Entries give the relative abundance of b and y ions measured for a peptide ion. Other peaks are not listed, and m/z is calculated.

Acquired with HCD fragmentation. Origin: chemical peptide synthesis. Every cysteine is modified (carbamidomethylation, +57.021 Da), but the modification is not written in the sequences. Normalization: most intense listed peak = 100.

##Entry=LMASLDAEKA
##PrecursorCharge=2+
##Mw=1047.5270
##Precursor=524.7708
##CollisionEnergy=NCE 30
# m/z|Abundance|ion
935.450|22|y9
804.410|100|y8
733.373|25|y7
646.341|8|y6
533.257|8|y5
468.229|2|y9 2+
418.230|7|y4
402.709|4|y8 2+
347.193|4|y3
316.169|6|b3
245.132|41|b2
218.150|10|y2

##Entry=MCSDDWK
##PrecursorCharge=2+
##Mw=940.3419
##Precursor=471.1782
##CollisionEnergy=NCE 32
# m/z|Abundance|ion
810.309|91|y6
650.278|75|y5
609.164|4|b5
563.246|14|y4
448.219|21|y3
405.658|6|y6 2+
333.192|100|y2
292.078|26|b2
147.113|32|y1

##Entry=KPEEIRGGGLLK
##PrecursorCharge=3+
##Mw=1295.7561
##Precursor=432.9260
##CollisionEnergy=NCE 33
# m/z|Abundance|ion
1071.616|6|y10
1037.574|6|b10
942.573|5|y9
924.490|2|b9
813.531|3|y8
700.446|1|y7
584.838|100|y11 2+
575.833|8|b11 2+
544.345|3|y6
536.311|13|y10 2+
519.291|16|b10 2+
484.240|2|b4
471.790|6|y9 2+
462.749|6|b9 2+
407.269|10|y8 2+
260.197|12|y2
226.155|4|b2
147.113|43|y1

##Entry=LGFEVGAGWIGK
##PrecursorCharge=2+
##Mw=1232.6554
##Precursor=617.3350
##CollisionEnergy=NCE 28
# m/z|Abundance|ion
1120.579|27|y11
1063.557|9|y10
1030.536|2|b10
916.489|37|y9
787.446|63|y8
688.378|100|y7
674.351|1|b7
631.356|11|y6
560.319|12|y5
546.292|7|b5
532.282|5|y10 2+
503.298|4|y4
447.224|21|b4
394.227|2|y8 2+
318.181|13|b3
317.218|12|y3
204.134|18|y2
171.113|8|b2
147.113|4|y1

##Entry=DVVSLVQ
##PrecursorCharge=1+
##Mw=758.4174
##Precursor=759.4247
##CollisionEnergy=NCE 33
# m/z|Abundance|ion
613.356|5|b6
514.287|30|b5
401.203|50|b4
314.171|61|b3
246.145|55|y2
215.103|100|b2
147.076|54|y1